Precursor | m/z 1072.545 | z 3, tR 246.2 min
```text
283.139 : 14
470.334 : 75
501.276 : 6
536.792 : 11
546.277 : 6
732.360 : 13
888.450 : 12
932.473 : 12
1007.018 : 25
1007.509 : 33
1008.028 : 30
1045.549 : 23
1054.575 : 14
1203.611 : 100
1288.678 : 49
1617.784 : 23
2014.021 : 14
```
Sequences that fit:
1. YRGEATPLLAMPGQIDDVGSVLSLWHAYR (prob. 0.90)
Modifications: none; Calculated monoisotopic mass: 3214.6234 Da; Matched intensity: 67%; Backbone bonds with an ion: 10 of 28; Protein match: Esterified fatty acid cis/trans isomerase (cti, Q88KB4); Residues: 394-422; Observed mass: 3214.613 Da; Residues whose order the peaks leave open: Y1-L8, P12-I15, D16-V18, G19-V21, S23-L24, H26-R29
Annotation: 546.277 y4, 732.360 y5, 932.473 y7, 1045.549 y8, 1288.678 y11, 1617.784 y14, 1007.018 y18 2+, 888.450 b8, 501.276 b9 2+, 536.792 b10 2+, 1203.611 b11, 1054.575 b10-H2O, 283.139 int(PGQ)

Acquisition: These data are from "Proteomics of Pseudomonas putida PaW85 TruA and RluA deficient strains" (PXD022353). The sample derives from Pseudomonas putida KT2440. Digestion enzyme: trypsin. The mass spectrometer was LTQ Orbitrap XL.